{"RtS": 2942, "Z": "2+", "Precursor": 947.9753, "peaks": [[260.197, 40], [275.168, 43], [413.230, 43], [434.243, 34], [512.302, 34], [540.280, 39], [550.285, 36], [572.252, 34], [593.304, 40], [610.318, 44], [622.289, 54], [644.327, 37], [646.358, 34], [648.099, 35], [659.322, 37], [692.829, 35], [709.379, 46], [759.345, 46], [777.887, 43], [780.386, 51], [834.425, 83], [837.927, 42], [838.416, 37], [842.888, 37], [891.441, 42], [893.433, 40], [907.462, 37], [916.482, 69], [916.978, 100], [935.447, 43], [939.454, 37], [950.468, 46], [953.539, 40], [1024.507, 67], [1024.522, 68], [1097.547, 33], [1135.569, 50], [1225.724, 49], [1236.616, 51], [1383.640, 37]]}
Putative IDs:
- IVEGLM[+15.9949]TTVHSYTATQK	90%
Calculated mass: 1893.9506 Da
Precursor error: -7.7 ppm
Matched intensity: 25%
Bond coverage: 7 of 16
Precursor neutral mass: 1893.936 Da
Order not shown by the fragments: V2-L5, T8-V9, S11-T15, Q16-K17
Annotated peaks: 275.168 -> y2, 935.447 -> y8, 1135.569 -> y10, 1236.616 -> y11, 1383.640 -> y12, 891.441 -> y16²⁺, 512.302 -> b5, 1097.547 -> b10, 780.386 -> y7-H2O, 540.280 -> b10-H2O²⁺, 939.454 -> precursor-NH3²⁺

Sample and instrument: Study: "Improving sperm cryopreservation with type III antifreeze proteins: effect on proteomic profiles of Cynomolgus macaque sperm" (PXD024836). Experimental condition: organism: Macaca fascicularis; material: sperm. Proteolysis: trypsin. MS instrument: timsTOF Pro.